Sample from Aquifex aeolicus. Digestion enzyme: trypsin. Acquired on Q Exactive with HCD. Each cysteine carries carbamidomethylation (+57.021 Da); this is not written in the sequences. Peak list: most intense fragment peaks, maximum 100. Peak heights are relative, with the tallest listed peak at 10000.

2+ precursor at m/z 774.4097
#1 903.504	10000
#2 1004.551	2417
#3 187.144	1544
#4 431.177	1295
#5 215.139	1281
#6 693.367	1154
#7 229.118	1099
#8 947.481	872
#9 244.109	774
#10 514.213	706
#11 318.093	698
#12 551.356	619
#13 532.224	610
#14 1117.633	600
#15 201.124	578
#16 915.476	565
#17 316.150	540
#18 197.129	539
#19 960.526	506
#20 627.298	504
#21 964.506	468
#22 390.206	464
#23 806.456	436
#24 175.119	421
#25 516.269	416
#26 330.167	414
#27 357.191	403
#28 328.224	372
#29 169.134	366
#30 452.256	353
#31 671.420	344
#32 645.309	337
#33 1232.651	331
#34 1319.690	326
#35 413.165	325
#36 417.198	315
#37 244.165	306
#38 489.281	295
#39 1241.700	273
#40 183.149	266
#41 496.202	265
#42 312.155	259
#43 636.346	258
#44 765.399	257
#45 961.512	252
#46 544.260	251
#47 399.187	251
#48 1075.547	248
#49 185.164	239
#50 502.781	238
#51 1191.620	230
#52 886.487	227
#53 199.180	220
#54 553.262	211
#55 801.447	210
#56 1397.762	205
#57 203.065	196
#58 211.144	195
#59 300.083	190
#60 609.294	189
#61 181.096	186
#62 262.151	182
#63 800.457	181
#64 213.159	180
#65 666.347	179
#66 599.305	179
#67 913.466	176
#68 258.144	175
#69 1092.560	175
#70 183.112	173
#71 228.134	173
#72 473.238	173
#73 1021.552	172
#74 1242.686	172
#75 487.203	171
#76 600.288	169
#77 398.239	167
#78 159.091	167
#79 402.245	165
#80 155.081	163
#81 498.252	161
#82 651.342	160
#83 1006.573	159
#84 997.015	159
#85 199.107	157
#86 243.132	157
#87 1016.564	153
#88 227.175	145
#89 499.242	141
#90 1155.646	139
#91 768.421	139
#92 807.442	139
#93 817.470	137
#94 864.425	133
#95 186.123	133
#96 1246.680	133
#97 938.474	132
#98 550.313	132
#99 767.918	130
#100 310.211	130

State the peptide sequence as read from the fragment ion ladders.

The 2+ precursor ion, m/z 774.4097, has neutral mass 1546.805 Da.

y series, read from the C-terminus, beginning at water plus a proton (19.018):
y1 175.119: +156.101 = R
y2 262.151: +87.032 = S
y3 390.206: +128.055 = Q
y4 489.281: +99.075 = V
y5 636.346: +147.065 = F
y6 693.367: +57.021 = G
y7 806.456: +113.089 = L/I
y8 903.504: +97.048 = P
y9 1004.551: +101.047 = T
y10 1117.633: +113.082 = L/I
y11 1232.651: +115.018 = D
y12 1319.690: +87.039 = S
Taking the last y ion from MH+ leaves 228.12 = a gap, perhaps D + L/I, or E + V

b ladder, read from the N-terminal end, beginning with a proton (1.007):
b2 229.118: +228.111 = a gap, perhaps D + L/I, or E + V, or M + P
b3 316.150: +87.032 = S
b4 431.177: +115.027 = D
b5 544.260: +113.083 = L/I
b6 645.309: +101.049 = T

Combined: (228.111 Da)SDLTPLGFVQSR. These steps give only the mass of each gap. Read L as L or I.

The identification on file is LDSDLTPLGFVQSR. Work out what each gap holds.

The gap of 228.111 is LD, calculated 228.111.
The peptide's calculated mass is 1546.799 Da.

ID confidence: firm
Annotation:
175.119  y1+
262.151  y2+
390.206  y3+
489.281  y4+
636.346  y5+
693.367  y6+
806.456  y7+
903.504  y8+
452.256  y8++
1004.551  y9+
502.781  y9++
1117.633  y10+
1232.651  y11+
1319.690  y12+
229.118  b2+
316.150  b3+
431.177  b4+
544.260  b5+
645.309  b6+
550.313  y10-H2O++
651.342  y12-H2O++
413.165  b4-H2O+
627.298  b6-H2O+
201.124  a2+
516.269  a5+
765.399  p-H2O++
181.096  internal TP-H2O
183.149  internal PL-CO
187.144  internal LT-CO
197.129  internal LT-H2O
199.107  internal TP
203.065  internal DS
211.144  internal PL
215.139  internal LT
228.134  internal VQ
300.083  internal DSD-H2O
312.155  internal DLT-H2O
318.093  internal DSD
330.167  internal DLT
417.198  internal SDLT